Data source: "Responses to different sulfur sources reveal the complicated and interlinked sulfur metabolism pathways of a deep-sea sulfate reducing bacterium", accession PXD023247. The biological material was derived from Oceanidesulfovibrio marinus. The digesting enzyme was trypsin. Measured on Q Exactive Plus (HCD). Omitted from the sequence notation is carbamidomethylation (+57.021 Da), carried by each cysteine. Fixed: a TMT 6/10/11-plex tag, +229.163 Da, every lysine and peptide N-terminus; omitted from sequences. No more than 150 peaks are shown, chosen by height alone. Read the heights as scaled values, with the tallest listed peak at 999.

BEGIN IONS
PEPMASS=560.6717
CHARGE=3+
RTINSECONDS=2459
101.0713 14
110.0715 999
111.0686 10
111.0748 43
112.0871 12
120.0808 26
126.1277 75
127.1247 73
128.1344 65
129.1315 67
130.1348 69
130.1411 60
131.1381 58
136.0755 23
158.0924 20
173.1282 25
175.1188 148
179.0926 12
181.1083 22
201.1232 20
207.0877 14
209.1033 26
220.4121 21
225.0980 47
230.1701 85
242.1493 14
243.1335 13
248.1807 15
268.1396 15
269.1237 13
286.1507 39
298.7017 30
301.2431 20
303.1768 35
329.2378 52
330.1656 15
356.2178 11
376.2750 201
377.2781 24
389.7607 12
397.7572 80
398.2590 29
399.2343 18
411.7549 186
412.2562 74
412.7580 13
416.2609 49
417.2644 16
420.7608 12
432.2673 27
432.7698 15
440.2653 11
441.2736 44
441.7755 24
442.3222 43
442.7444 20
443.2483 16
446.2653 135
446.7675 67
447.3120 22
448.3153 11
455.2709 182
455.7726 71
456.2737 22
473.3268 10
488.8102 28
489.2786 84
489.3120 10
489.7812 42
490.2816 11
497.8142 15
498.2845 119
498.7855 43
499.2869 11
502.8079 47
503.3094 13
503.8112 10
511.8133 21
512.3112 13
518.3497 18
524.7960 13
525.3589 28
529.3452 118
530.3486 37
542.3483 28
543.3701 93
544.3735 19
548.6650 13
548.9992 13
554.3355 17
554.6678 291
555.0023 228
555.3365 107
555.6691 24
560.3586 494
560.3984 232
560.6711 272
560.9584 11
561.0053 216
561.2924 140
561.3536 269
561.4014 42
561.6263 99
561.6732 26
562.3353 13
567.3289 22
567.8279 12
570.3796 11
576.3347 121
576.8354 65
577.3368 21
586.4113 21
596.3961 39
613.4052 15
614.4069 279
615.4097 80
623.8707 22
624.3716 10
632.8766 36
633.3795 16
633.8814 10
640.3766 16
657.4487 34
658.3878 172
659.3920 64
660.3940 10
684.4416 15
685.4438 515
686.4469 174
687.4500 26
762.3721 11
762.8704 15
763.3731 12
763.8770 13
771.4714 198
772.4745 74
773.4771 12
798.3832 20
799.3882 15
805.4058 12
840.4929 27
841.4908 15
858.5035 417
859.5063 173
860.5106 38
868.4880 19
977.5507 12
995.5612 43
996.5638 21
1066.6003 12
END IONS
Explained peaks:
- 175.1188: y1
- 303.1768: y2
- 416.2609: y3
- 529.3452: y4
- 658.3878: y5
- 771.4714: y6
- 858.5035: y7
- 995.5612: y8
- 498.2845: y8++
- 1066.6003: y9
- 329.2378: b1
- 442.3222: b2
- 543.3701: b3
- 614.4069: b4
- 685.4438: b5
- 411.7549: b6++
- 455.2709: b7++
- 511.8133: b8++
- 576.3347: b9++
- 632.8766: b10++
- 158.0924: y1-NH3
- 286.1507: y2-NH3
- 399.2343: y3-NH3
- 640.3766: y5-H2O
- 840.4929: y7-H2O
- 977.5507: y8-H2O
- 489.2786: y8-H2O++
- 524.7960: y9-H2O++
- 525.3589: b3-H2O
- 596.3961: b4-H2O
- 446.2653: b7-H2O++
- 502.8079: b8-H2O++
- 567.3289: b9-H2O++
- 623.8707: b10-H2O++
- 301.2431: a1
- 586.4113: a4
- 657.4487: a5
- 554.6678: p-H2O+++
- 560.6711: p+++
- 173.1282: internal-SL-CO
- 181.1083: internal-AH-CO
- 201.1232: internal-SL
- 207.0877: internal-HS-H2O
- 209.1033: internal-AH
- 225.0980: internal-HS
- 242.1493: internal-LQ
- 243.1335: internal-LE
- 330.1656: internal-SLE
- 356.2178: internal-LEL
- 443.2483: internal-SLEL
- 101.0713: imm. Q
- 110.0715: imm. H
- 112.0871: imm. R-NH3
- 230.1701: tag ion
- 126.1277: tag reporter
- 127.1247: tag reporter
- 128.1344: tag reporter
- 129.1315: tag reporter
- 130.1348: tag reporter
- 130.1411: tag reporter
- 131.1381: tag reporter
- 111.0748: imm. H 13C
- 412.2562: b6++ 13C
- 412.7580: b6++ 13C2
- 417.2644: y3 13C
- 446.7675: b7-H2O++ 13C
- 455.7726: b7++ 13C
- 456.2737: b7++ 13C2
- 489.7812: y8-H2O++ 13C
- 490.2816: y8-H2O++ 13C2
- 498.7855: y8++ 13C
- 499.2869: y8++ 13C2
- 503.3094: b8-H2O++ 13C
- 503.8112: b8-H2O++ 13C2
- 512.3112: b8++ 13C
- 530.3486: y4 13C
- 544.3735: b3 13C
- 555.0023: p-H2O+++ 13C
- 555.3365: p-H2O+++ 13C2
- 555.6691: p-H2O+++ 13C3
- 561.0053: p+++ 13C
- 567.8279: b9-H2O++ 13C
- 576.8354: b9++ 13C
- 577.3368: b9++ 13C2
- 615.4097: b4 13C
- 624.3716: b10-H2O++ 13C
- 633.3795: b10++ 13C
- 633.8814: b10++ 13C2
- 659.3920: y5 13C
- 660.3940: y5 13C2
- 686.4469: b5 13C
- 687.4500: b5 13C2
- 772.4745: y6 13C
- 773.4771: y6 13C2
- 841.4908: y7-H2O 13C
- 859.5063: y7 13C
- 860.5106: y7 13C2
- 996.5638: y8 13C
Call: VLTAAHSLELLQR (very high)
Calculated monoisotopic mass: 1678.9933 Da
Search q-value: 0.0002
Species: Oceanidesulfovibrio marinus
Neutral mass: 1678.993 Da